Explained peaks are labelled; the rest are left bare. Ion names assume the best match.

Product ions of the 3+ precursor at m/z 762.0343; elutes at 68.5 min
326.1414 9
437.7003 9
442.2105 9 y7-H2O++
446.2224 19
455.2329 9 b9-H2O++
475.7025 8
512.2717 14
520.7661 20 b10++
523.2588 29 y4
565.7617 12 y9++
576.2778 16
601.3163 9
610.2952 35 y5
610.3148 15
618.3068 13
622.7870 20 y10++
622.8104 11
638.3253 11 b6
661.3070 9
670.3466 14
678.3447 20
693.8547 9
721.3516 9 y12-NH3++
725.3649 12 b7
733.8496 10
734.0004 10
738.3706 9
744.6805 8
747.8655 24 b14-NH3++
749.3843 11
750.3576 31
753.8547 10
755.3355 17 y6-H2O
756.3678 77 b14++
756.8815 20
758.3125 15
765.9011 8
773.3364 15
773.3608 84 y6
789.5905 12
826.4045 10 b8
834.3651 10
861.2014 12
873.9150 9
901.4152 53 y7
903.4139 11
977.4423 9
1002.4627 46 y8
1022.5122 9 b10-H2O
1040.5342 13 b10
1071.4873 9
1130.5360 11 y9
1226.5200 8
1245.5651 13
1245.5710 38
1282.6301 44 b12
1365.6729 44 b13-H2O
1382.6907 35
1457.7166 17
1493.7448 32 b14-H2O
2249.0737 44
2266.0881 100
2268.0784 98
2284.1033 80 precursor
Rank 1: GHITTQSTTLNQTQYSFNSR, 99%
PTMs: none; Precursor mass error: -3.0 ppm; Backbone bonds with an ion: 10 of 19

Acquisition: Species of origin: Chryseobacterium nematophagum. Conditions of this sample: material: culture supernatant (secreted proteins); time: overnight culture; extract: TCA precipitation. Protein digestion was performed with trypsin. Mass spectrometer used: timsTOF HT.